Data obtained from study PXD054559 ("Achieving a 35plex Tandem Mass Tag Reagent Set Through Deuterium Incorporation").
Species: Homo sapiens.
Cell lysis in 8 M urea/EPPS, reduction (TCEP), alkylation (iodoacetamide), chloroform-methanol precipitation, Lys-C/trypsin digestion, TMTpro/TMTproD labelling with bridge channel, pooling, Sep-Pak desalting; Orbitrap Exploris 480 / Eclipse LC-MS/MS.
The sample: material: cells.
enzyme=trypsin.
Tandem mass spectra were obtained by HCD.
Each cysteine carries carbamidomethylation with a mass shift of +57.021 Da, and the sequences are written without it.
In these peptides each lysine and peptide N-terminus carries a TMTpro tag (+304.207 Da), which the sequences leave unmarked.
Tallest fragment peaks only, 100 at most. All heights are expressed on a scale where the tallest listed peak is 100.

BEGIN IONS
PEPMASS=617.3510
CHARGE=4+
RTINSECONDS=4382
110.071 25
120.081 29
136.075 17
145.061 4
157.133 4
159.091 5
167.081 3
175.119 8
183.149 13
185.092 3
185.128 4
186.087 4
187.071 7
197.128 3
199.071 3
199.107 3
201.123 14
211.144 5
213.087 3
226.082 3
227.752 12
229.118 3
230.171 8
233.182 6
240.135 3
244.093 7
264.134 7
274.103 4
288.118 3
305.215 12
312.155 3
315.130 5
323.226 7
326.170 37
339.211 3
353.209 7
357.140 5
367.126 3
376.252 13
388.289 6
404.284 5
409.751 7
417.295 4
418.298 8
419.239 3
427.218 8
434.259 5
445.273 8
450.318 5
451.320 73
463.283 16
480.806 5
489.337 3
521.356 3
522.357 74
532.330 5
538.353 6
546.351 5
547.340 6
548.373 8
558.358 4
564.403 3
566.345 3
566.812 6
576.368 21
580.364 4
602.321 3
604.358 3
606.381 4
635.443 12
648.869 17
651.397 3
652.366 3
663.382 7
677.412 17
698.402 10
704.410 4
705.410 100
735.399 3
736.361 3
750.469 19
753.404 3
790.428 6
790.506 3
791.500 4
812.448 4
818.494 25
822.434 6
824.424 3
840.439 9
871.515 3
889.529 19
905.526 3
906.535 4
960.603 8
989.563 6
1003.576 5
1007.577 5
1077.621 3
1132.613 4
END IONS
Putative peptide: ASIEIANESGETPLDIAK
Posterior probability: 90%
Could also be: -
Mods: only the fixed ones; Calculated monoisotopic mass: 2465.3510 Da; Precursor mass error: +9.7 ppm; Matched intensity: 61%; From protein: Arf-GAP with SH3 domain, ANK repeat and PH domain-containing protein 2 (ASAP2, O43150); Position in protein: 645-662; Organism: Homo sapiens
Matched peaks: 145.061 -> internal SG, 157.133 -> internal IA-CO, 183.149 -> internal PL-CO, 185.128 -> internal IA, 186.087 -> internal AN, 187.071 -> internal GE, 199.107 -> internal TP, 201.123 -> internal SI, 211.144 -> internal PL, 226.082 -> internal NE-H2O, 229.118 -> internal LD, 244.093 -> internal NE, 274.103 -> internal ESG, 288.118 -> internal GET, 305.215 -> intact tag, 315.130 -> internal ANE, 326.170 -> internal PLD, 376.252 -> b1, 427.218 -> internal TPLD, 445.273 -> b2-H2O, 451.320 -> y1, 463.283 -> b2, 480.806 -> y6 2+, 522.357 -> y2, 548.373 -> a3, 558.358 -> b3-H2O, 576.368 -> b3, 635.443 -> y3, 677.412 -> a4, 705.410 -> b4, 750.469 -> y4, 818.494 -> b5, 871.515 -> b6-H2O, 889.529 -> b6, 960.603 -> y6, 1003.576 -> b7, 1132.613 -> b8